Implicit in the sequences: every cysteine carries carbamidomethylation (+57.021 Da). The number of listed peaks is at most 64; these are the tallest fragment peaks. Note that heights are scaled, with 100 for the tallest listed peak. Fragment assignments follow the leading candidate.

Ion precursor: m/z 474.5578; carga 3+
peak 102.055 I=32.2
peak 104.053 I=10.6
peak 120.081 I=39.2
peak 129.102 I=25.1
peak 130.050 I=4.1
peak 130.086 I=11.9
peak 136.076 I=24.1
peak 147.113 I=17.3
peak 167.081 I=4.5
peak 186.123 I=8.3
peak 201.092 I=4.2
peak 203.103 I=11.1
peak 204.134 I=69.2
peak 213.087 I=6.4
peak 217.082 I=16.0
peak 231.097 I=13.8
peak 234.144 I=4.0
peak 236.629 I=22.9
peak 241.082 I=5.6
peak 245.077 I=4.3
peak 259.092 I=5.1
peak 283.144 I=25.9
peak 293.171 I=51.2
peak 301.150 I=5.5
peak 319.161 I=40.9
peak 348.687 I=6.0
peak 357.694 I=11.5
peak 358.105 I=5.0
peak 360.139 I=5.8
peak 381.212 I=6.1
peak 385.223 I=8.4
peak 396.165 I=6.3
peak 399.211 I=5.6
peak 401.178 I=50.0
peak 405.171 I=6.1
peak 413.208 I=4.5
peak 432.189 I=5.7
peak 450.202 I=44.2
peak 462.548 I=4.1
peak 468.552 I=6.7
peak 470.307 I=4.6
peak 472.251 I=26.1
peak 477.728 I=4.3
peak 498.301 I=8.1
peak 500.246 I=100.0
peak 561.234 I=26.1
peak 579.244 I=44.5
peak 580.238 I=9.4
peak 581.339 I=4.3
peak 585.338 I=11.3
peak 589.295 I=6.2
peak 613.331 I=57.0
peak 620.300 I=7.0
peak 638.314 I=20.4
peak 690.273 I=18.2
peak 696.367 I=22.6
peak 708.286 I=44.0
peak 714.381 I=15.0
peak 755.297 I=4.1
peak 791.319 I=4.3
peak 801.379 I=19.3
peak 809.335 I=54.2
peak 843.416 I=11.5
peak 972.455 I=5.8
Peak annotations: [(102.055, "imm E"), (104.053, "imm M"), (129.102, "y(1)-H2O"), (130.086, "y(1)-NH3"), (147.113, "y(1)"), (186.123, "y(2)-H2O"), (201.092, "b(3)++"), (203.103, "internal TE-CO"), (204.134, "y(2)"), (213.087, "internal TE-H2O"), (217.082, "a(2)"), (231.097, "internal TE"), (241.082, "internal EE-H2O"), (245.077, "b(2)"), (259.092, "internal EE"), (301.150, "y(3)-H2O"), (319.161, "y(3)"), (348.687, "b(6)-H2O++"), (357.694, "b(6)++"), (360.139, "internal TEE"), (396.165, "y(7)-H2O++"), (401.178, "b(3)"), (405.171, "y(7)++"), (413.208, "b(7)-H2O++"), (432.189, "y(4)-H2O"), (450.202, "y(4)"), (468.552, "prec-H2O+++"), (470.307, "internal RVIT"), (472.251, "a(4)"), (477.728, "b(8)-H2O++"), (498.301, "internal ERVI"), (500.246, "b(4)"), (561.234, "y(5)-H2O"), (579.244, "y(5)"), (585.338, "a(5)"), (589.295, "y(10)++"), (613.331, "b(5)"), (690.273, "y(6)-H2O"), (696.367, "b(6)-H2O"), (708.286, "y(6)"), (714.381, "b(6)"), (791.319, "y(7)-H2O"), (809.335, "y(7)"), (843.416, "b(7)"), (972.455, "b(8)")]
ID: DERVITEEMN[Deamidated]GK - confident
Formula: C57H96N16O24S
Error: +0.8 ppm
Intensity explained: 77%
Species: Homo sapiens
Precursor neutral mass: 1420.652 Da

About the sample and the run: Species sampled: Homo sapiens. Sample conditions: material: colorectal tissue, microdissected cells (FFPE); clinical group: cancer. Digested with trypsin. Fragmentation used: HCD.